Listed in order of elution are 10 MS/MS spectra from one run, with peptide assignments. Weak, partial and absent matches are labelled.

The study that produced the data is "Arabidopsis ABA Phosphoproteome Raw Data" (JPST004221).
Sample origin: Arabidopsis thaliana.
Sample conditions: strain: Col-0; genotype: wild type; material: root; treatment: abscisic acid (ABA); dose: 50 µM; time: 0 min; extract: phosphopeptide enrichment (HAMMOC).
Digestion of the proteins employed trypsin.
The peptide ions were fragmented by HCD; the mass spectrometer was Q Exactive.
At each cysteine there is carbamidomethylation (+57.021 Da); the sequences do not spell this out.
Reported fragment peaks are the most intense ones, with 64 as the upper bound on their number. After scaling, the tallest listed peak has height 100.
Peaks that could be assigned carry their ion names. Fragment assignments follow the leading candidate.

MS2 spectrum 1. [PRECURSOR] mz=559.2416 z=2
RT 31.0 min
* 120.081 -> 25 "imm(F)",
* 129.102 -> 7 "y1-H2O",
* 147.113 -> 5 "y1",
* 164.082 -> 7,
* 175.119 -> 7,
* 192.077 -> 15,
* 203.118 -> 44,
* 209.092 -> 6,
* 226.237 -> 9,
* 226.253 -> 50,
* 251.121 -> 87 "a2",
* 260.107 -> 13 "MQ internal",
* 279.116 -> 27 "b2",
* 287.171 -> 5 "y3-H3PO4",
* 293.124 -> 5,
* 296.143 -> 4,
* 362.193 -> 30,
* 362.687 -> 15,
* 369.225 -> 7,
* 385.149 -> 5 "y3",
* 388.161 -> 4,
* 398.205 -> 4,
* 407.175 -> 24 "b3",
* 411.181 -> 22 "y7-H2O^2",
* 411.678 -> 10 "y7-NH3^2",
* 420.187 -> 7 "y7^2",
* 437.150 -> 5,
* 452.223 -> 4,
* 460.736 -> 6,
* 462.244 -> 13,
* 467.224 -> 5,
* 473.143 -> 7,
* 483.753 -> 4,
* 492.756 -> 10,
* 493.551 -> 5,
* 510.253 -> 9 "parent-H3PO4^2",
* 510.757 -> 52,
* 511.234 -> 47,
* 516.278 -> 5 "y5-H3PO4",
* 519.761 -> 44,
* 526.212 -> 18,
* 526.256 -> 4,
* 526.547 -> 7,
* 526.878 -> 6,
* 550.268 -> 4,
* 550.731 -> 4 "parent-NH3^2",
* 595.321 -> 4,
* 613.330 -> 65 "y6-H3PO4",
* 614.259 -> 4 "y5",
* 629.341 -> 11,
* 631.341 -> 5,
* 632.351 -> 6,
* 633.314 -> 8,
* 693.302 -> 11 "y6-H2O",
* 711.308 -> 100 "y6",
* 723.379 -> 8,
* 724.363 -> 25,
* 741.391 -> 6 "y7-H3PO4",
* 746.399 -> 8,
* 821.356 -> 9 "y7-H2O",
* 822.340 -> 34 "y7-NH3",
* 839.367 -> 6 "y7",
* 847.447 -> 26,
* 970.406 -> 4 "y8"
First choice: FMQPTQS(+79.97)AK (confidence 0.99)
Error: +1.0 ppm
Matched intensity: 47%
Precursor neutral mass: 1116.469 Da
Order not shown by the fragments: T5-Q6, S7-A8

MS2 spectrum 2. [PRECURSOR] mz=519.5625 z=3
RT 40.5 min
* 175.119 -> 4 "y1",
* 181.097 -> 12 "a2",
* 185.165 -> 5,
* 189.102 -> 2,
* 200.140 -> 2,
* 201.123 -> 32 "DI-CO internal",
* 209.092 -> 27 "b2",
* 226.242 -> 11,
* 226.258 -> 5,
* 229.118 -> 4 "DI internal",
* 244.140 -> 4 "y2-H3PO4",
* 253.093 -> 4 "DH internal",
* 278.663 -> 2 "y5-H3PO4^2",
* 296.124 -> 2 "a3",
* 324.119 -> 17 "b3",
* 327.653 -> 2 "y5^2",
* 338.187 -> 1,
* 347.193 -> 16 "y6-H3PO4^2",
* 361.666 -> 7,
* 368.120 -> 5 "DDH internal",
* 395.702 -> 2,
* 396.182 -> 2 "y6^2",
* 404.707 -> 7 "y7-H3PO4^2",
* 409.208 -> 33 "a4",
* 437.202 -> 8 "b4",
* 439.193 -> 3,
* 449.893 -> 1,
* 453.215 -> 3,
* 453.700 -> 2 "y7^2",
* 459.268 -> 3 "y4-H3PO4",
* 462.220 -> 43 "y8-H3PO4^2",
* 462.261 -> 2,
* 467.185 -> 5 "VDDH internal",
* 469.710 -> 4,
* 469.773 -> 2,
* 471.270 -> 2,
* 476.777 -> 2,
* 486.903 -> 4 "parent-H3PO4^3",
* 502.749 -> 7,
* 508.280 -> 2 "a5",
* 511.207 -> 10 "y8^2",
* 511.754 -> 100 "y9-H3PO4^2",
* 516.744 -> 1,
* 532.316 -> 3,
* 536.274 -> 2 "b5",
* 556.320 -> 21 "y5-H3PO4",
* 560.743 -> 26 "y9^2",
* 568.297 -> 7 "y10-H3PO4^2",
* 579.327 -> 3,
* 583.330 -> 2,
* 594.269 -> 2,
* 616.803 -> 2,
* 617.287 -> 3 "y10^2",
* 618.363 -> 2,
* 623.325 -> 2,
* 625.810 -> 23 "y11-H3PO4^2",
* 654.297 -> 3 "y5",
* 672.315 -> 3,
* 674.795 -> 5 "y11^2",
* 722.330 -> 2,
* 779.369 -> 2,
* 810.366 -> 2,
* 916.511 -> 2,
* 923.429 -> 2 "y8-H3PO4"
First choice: (-17.03)-QPDIVDDHPSKS(+79.97)R (confidence 0.75) / (-17.03)-QPDIVDDHPS(+79.97)KSR (confidence 0.20)
Precursor neutral mass: 1555.666 Da

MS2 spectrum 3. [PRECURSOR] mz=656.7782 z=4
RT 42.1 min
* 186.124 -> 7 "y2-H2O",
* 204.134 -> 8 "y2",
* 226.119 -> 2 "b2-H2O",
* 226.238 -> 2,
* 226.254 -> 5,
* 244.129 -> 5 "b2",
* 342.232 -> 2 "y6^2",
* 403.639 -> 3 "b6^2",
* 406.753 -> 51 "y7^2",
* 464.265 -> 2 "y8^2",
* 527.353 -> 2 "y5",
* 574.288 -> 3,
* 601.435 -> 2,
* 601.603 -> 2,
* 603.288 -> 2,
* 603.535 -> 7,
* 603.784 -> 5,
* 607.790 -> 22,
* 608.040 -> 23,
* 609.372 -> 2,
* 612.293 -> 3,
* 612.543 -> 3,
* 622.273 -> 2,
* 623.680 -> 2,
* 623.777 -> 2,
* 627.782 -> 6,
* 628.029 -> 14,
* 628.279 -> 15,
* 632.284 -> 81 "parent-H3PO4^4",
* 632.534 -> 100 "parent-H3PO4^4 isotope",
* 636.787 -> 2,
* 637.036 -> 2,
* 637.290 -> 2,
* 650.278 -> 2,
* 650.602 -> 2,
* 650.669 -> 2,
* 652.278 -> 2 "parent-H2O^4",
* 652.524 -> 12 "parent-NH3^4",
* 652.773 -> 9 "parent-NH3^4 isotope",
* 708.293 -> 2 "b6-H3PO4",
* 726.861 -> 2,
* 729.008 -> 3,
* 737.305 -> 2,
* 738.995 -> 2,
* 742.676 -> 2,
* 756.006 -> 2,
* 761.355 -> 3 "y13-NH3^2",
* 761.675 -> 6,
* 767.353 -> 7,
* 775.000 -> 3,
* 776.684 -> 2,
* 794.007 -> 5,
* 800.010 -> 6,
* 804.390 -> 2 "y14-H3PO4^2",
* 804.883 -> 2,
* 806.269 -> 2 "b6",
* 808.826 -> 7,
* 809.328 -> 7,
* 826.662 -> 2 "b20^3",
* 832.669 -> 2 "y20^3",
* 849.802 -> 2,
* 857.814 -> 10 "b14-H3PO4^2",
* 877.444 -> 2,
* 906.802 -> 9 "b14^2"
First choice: KDS(+79.97)EEHLS(+79.97)SHEEEDERPLIGK (confidence 0.50) / KDS(+79.97)EEHLSS(+79.97)HEEEDERPLIGK (confidence 0.45)
Precursor neutral mass: 2623.084 Da

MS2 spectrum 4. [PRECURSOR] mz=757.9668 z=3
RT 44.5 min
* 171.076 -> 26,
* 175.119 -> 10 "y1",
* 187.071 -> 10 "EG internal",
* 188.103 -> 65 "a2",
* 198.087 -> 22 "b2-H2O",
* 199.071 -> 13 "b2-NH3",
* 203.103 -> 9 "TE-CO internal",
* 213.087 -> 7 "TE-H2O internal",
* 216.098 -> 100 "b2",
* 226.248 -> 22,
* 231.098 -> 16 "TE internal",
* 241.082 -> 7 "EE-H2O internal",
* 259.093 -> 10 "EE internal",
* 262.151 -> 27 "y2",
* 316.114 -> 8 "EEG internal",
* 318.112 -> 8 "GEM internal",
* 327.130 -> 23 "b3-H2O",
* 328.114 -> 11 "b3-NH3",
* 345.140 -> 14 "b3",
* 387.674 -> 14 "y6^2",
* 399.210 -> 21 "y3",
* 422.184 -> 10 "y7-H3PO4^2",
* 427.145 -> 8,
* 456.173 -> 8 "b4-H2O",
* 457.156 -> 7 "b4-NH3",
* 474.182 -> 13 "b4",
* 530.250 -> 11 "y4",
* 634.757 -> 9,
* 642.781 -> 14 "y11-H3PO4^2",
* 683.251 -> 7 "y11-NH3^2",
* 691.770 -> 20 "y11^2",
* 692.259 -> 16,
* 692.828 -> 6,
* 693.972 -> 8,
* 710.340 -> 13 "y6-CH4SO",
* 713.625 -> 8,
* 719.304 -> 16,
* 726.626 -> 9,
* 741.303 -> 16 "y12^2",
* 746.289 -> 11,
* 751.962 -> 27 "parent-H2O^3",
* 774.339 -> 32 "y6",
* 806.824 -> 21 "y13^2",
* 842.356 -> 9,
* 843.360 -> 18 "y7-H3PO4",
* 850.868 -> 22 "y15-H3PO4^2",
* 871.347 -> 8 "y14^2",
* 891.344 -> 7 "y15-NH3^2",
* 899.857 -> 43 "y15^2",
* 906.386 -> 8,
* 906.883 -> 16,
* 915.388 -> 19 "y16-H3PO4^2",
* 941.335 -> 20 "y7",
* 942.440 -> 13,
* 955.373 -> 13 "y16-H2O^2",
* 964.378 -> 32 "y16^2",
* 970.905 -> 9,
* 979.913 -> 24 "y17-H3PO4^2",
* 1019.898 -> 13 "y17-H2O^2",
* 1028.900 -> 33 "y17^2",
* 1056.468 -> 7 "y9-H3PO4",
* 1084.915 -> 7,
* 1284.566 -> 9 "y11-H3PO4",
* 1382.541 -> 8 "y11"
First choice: NTEEGEMVNNNVS(+79.97)PM(+15.99)MHSR (confidence 0.95)
Error: +1.3 ppm
Matched intensity: 81%
Precursor neutral mass: 2270.879 Da
Order not shown by the fragments: N1-T2, N9-V12, P14-M15

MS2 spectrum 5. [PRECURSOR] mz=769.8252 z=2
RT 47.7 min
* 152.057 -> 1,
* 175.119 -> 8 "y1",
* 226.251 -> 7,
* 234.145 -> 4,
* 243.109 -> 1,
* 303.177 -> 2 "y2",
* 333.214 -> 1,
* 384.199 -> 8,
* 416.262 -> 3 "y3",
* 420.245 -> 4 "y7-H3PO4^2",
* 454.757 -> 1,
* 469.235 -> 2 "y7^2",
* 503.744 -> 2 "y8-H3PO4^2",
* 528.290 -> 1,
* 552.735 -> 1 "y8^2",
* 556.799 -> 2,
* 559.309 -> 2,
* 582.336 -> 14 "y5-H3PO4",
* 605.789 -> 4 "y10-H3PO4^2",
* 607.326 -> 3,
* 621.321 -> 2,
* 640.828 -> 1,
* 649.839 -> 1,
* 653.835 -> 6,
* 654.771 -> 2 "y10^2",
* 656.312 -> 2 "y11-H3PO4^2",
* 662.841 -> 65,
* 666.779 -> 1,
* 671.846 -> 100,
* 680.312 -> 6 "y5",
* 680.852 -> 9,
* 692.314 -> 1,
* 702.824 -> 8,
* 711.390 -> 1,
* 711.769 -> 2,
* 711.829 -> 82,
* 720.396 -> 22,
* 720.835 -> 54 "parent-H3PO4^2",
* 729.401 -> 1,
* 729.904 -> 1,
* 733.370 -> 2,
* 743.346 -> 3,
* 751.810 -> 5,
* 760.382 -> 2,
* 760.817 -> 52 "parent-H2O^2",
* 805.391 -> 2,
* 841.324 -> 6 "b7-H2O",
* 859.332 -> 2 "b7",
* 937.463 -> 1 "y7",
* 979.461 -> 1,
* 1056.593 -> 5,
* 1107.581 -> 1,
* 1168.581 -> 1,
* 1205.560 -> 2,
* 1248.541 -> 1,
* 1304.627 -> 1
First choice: ETGFS(+79.97)TRPS(+79.97)LQR (confidence 0.99)
Error: +2.0 ppm
Matched intensity: 31%
Precursor neutral mass: 1537.636 Da
Order not shown by the fragments: E1-T2, G3-F4, T6-R7, P8-S9

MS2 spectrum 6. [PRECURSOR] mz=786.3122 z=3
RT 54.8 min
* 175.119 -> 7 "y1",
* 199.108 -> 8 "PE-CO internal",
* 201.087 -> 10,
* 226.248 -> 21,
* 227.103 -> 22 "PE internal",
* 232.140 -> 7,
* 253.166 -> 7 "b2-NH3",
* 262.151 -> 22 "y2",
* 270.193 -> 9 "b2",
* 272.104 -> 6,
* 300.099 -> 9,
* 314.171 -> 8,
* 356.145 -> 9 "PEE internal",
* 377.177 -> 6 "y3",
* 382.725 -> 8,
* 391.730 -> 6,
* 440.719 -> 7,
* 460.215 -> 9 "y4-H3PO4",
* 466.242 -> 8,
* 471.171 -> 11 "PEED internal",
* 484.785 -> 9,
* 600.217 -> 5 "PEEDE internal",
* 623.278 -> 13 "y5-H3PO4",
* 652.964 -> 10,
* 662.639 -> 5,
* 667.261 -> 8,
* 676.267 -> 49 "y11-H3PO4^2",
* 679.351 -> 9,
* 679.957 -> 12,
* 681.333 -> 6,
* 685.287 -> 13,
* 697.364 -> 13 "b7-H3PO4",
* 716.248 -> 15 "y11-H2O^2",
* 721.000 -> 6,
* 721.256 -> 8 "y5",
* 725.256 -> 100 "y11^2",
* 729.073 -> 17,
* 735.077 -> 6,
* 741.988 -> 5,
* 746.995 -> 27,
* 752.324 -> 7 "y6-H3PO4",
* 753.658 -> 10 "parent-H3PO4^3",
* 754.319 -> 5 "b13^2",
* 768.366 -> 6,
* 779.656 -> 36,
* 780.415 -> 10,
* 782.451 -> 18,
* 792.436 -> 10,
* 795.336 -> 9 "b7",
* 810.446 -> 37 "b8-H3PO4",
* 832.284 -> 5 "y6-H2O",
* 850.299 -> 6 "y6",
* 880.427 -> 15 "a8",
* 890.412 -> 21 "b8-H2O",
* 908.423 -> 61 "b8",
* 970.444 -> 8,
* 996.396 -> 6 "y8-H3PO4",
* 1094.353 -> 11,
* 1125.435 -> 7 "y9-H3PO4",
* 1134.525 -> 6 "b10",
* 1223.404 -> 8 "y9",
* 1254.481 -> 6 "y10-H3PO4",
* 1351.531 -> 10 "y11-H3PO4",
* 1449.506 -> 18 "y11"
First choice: LRPS(+79.97)SSSIPEEDEEYT(+79.97)DSR (confidence 0.35) / LRPSS(+79.97)SSIPEEDEEYT(+79.97)DSR (confidence 0.35) / LRPSSS(+79.97)SIPEEDEEYT(+79.97)DSR (confidence 0.25)
Precursor neutral mass: 2355.915 Da

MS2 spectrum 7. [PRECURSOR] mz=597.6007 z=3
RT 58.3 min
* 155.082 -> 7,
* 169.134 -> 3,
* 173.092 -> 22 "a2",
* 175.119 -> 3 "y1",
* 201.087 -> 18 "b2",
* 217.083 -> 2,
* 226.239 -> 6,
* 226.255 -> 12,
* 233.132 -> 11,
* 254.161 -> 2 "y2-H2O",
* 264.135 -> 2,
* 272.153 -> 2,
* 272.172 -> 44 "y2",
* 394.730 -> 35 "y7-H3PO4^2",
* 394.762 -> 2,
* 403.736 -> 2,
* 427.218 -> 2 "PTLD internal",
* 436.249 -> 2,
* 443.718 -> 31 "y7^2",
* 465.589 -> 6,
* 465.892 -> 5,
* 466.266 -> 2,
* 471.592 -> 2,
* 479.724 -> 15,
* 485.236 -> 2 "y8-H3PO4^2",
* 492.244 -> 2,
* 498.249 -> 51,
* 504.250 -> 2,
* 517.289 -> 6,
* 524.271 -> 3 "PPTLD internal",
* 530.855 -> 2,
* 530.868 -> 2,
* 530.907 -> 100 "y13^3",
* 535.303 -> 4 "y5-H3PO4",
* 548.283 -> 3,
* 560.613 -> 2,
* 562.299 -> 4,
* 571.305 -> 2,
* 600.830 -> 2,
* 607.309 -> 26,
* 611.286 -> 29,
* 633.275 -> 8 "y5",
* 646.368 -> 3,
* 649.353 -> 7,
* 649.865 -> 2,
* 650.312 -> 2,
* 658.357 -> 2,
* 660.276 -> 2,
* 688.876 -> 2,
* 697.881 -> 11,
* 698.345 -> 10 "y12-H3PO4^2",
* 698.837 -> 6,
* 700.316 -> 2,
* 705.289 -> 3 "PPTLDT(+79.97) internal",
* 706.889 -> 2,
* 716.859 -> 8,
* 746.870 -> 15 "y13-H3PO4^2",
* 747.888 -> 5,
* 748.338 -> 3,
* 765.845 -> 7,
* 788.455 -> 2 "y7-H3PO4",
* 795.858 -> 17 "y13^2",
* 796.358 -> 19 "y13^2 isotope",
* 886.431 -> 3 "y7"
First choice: AEPPTLDT(+79.97)PRPPS(+79.97)PR (confidence 0.95)
Error: +0.1 ppm
Matched intensity: 56%
Precursor neutral mass: 1789.780 Da
Order not shown by the fragments: A1-E2, P3-T8, P9-R10, P11-S13

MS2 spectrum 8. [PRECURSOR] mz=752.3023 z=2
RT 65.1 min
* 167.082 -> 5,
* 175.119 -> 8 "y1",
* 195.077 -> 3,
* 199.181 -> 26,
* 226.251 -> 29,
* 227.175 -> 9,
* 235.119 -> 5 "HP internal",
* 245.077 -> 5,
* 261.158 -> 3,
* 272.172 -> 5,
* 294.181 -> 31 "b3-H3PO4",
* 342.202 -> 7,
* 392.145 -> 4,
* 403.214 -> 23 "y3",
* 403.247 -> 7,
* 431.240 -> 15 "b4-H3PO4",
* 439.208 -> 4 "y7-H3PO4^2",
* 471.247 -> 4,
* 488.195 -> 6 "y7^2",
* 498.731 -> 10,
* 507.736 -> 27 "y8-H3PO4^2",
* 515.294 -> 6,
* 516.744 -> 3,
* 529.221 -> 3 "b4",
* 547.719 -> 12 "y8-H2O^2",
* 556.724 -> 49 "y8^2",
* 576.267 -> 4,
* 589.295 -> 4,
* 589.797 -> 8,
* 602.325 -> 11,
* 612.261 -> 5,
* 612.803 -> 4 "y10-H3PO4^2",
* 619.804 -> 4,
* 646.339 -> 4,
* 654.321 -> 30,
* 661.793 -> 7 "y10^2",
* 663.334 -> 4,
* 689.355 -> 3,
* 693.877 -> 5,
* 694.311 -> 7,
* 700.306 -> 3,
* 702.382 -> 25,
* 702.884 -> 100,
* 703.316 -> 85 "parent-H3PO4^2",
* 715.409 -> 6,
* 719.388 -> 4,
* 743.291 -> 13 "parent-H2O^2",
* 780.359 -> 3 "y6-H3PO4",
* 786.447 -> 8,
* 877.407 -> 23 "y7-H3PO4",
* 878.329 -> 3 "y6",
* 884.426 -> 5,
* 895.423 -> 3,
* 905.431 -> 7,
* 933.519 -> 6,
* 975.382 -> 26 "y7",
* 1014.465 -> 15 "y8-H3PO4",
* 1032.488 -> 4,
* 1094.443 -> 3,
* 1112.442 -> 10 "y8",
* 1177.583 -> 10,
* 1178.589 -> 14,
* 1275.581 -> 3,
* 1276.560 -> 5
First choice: T(+79.97)PLHPYMT(+79.97)PMR (confidence 0.99)
Error: +3.2 ppm
Matched intensity: 47%
Precursor neutral mass: 1502.590 Da
Order not shown by the fragments: P2-L3, Y6-T8, P9-M10

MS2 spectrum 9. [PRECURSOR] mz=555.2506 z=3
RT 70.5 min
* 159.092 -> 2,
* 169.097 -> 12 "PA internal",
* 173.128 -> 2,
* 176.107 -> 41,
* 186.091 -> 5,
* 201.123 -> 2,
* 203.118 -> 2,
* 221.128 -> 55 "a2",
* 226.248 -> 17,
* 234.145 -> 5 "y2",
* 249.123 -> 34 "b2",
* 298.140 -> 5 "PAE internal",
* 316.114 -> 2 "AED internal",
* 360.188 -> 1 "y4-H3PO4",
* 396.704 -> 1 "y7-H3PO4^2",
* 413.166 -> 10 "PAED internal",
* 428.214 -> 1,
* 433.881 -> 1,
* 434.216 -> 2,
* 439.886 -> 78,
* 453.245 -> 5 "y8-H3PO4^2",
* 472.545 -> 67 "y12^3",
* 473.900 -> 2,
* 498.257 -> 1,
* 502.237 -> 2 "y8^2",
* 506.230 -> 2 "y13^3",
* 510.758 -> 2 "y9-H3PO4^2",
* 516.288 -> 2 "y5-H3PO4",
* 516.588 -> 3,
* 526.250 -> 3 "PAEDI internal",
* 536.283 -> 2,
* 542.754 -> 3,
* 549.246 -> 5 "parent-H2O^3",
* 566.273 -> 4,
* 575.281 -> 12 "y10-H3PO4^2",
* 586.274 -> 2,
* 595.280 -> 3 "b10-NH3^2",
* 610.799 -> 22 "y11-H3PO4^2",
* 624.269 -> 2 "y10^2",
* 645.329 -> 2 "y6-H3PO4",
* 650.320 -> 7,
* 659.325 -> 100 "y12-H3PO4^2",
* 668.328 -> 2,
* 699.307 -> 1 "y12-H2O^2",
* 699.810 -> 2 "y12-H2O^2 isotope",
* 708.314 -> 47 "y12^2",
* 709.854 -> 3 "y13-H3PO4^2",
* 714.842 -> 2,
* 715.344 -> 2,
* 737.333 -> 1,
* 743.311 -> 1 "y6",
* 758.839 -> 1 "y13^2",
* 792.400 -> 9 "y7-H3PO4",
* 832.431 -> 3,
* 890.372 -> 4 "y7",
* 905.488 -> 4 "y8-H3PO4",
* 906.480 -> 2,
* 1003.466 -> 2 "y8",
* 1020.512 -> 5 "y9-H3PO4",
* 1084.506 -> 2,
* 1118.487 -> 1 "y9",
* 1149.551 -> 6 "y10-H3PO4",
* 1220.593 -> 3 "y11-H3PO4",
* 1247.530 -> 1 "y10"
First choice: FTPAEDIFERGS(+79.97)SK (confidence 0.90) / FTPAEDIFERGSS(+79.97)K (confidence 0.10)
Error: +0.5 ppm
Matched intensity: 70%
Precursor neutral mass: 1662.730 Da
Order not shown by the fragments: P3-A4, E9-S12, S13-K14

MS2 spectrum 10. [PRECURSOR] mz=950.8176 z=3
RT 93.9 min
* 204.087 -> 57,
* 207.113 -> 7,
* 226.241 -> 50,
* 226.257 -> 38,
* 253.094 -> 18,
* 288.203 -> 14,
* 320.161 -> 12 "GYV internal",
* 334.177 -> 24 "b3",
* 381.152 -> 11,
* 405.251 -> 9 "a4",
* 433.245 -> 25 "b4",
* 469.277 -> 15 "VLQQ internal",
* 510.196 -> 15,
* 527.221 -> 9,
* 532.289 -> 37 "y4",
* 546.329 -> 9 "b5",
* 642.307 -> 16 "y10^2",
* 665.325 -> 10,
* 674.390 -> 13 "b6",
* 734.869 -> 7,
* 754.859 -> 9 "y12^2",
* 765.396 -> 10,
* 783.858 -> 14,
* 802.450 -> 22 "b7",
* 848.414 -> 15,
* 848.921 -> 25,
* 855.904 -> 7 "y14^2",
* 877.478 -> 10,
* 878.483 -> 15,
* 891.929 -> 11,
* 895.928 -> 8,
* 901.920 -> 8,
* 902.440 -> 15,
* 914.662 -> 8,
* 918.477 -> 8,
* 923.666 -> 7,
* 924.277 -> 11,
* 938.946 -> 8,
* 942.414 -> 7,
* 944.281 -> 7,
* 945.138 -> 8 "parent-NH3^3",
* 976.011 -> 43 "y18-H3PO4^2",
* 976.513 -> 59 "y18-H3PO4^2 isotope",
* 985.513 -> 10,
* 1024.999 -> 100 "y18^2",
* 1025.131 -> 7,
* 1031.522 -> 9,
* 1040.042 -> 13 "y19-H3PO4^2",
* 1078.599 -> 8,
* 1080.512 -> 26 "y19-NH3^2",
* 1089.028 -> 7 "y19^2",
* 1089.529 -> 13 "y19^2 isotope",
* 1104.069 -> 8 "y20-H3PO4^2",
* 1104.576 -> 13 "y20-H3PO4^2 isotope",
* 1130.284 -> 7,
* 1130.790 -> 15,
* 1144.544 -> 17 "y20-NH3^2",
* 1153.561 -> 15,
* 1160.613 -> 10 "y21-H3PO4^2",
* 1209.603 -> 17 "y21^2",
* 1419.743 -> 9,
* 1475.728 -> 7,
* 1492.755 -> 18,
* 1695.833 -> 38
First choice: IGYVLQQPGLAAMPQPPPRHS(+79.97)PPYR (confidence 0.90)
Error: +3.8 ppm
Matched intensity: 48%
Precursor neutral mass: 2849.431 Da
Order not shown by the fragments: I1-Y3, P8-A11, A12-M13, P14-Q15, P16-S21, P22-R25